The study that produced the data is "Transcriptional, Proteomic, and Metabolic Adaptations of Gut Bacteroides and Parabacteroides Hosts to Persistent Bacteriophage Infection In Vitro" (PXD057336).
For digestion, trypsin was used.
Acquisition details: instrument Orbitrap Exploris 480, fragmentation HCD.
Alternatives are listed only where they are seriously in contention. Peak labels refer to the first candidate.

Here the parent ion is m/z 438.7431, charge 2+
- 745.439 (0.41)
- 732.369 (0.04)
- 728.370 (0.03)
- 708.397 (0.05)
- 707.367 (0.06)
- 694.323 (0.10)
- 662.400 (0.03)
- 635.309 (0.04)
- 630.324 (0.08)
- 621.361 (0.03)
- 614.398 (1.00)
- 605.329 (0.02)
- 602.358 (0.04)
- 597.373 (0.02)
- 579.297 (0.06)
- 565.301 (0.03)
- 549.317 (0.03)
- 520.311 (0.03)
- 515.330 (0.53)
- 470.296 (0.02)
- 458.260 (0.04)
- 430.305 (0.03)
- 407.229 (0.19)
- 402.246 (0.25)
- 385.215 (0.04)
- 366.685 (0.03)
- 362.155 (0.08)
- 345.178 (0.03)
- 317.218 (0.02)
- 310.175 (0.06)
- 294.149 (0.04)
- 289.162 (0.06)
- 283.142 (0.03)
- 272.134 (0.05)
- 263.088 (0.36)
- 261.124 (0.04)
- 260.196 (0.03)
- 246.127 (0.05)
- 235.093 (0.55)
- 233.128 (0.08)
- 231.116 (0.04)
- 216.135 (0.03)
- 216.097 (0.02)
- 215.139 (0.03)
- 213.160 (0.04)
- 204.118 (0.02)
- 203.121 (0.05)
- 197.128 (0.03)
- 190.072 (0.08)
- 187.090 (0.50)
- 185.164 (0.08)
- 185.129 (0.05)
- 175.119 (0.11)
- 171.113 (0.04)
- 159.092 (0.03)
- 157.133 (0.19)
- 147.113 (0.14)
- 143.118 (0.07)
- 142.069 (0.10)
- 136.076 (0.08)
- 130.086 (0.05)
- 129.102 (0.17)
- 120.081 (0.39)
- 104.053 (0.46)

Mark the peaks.
175.119: y1
289.162: y2
402.246: y3
515.330: y4
614.398: y5
745.439: y6
263.088: b2
362.155: b3
272.134: y2-NH3
597.373: y5-NH3
235.093: a2
185.164: internal VI-CO
203.121: internal MV-CO
213.160: internal VI
231.116: internal MV
104.053: imm M

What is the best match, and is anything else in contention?
MMVILNR
Conf.: high